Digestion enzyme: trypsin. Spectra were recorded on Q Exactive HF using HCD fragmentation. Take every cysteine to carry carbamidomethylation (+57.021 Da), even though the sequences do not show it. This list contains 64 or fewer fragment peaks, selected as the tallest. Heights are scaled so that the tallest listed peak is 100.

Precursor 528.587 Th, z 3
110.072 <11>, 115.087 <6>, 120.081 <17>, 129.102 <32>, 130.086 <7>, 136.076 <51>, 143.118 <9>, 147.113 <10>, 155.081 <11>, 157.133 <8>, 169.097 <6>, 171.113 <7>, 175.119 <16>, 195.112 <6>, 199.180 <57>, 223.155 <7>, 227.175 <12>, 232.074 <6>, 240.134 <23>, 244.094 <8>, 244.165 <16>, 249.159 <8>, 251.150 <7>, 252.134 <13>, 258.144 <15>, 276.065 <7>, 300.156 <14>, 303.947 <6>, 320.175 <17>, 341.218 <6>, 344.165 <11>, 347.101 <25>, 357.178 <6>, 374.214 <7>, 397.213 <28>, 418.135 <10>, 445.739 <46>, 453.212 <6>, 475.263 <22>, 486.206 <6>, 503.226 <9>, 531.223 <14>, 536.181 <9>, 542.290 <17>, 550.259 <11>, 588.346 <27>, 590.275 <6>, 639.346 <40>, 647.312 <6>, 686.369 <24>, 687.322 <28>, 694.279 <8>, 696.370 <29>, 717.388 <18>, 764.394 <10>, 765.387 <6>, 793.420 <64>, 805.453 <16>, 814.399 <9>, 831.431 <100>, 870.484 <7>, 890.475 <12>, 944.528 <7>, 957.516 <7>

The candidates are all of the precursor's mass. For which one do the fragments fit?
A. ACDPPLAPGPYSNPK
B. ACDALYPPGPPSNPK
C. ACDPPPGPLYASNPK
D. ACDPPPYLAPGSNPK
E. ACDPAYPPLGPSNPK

B: ACDALYPPGPPSNPK.

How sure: confident, 99%
Matched peaks: 129.102 [y1-H2O]; 130.086 [y1-NH3]; 136.076 [imm Y]; 147.113 [y1]; 232.074 [b2]; 244.165 [y2]; 252.134 [int PPG]; 300.156 [int DAL]; 320.175 [y6++]; 347.101 [b3]; 397.213 [y8++]; 418.135 [b4]; 445.739 [y9++]; 503.226 [a5]; 531.223 [b5]; 542.290 [y5]; 550.259 [int PGPPSN]; 639.346 [y6]; 694.279 [b6]; 696.370 [y7]; 793.420 [y8]; 890.475 [y9]
Probably co-isolated: LINELTAQR (2+, m/z 529.30): 175.119 [y1]; 227.175 [b2]; 341.218 [b3]; 374.214 [y3]; 475.263 [y4]; 588.346 [y5]; 717.388 [y6]; 831.431 [y7]